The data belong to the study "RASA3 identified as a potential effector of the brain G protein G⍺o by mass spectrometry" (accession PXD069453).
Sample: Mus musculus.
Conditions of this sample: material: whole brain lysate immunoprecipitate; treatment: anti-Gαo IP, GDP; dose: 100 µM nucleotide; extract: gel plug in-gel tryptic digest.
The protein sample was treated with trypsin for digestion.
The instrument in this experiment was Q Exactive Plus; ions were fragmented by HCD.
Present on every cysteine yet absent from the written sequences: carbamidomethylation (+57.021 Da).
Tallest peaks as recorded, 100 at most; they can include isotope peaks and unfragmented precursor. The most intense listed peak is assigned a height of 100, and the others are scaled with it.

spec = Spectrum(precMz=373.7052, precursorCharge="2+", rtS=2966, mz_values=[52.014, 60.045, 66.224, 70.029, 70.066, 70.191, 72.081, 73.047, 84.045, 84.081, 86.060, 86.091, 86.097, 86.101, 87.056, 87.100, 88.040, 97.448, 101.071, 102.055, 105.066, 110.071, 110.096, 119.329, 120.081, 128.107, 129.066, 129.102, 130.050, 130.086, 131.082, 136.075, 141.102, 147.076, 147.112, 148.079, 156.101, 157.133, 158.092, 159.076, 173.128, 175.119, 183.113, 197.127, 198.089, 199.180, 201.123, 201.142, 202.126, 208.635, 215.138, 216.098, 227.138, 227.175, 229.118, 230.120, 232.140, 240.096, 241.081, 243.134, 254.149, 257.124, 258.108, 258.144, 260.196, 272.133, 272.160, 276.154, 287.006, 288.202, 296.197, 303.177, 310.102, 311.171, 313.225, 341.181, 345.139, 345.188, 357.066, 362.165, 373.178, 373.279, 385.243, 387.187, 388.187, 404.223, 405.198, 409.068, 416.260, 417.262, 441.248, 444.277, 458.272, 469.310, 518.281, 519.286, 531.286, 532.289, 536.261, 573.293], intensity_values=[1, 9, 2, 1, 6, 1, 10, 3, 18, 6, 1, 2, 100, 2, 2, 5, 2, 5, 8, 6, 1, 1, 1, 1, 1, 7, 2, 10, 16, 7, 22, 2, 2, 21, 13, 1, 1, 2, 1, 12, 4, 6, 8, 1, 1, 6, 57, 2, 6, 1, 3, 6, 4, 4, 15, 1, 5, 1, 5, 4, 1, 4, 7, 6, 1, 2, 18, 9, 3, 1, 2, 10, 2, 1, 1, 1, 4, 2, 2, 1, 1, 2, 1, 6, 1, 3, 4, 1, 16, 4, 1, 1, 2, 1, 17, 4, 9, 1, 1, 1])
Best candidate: SALLSQQ
How sure: 0.70
Competing matches: none
Precursor neutral mass: 745.396 Da
Marked peaks: [(60.045, "a1"), (84.045, "imm Q-NH3"), (86.097, "imm L/I"), (87.100, "imm L/I isotope"), (101.071, "imm Q"), (129.066, "y1-H2O"), (130.050, "y1-NH3"), (131.082, "a2"), (147.076, "y1"), (148.079, "y1 isotope"), (159.076, "b2"), (254.149, "b3-H2O"), (257.124, "y2-H2O"), (258.108, "y2-NH3"), (272.160, "b3"), (345.139, "y3-NH3"), (362.165, "y3"), (385.243, "b4")]